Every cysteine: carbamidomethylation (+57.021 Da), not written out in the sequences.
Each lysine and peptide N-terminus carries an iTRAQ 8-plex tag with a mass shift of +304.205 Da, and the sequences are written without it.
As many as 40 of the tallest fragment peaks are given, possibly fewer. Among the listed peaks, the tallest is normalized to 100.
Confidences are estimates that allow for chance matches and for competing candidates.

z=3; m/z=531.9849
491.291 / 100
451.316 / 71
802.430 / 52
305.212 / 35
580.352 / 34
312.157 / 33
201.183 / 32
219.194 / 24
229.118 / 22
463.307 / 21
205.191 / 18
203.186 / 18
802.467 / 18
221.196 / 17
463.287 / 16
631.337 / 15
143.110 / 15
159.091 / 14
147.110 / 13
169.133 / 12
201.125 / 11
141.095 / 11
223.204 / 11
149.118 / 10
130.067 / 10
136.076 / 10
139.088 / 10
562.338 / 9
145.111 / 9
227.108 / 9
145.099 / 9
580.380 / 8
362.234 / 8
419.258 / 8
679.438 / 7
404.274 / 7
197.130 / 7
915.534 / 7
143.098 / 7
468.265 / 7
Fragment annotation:
imm W 159.091
intact tag 305.212
y1 451.316
b1 491.291
y2 580.352
y3 679.438
b4 802.430
b5 915.534
Best candidate: WPVDLVEK [confident]
Modifications: only the fixed ones
Precursor error: -3.7 ppm
Species: Felis catus

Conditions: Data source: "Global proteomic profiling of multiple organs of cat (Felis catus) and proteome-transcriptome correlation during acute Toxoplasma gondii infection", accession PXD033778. Sample from Felis catus. Sample conditions: time: 7 days post-infection. For digestion, trypsin was used. The spectra were recorded on TripleTOF 5600.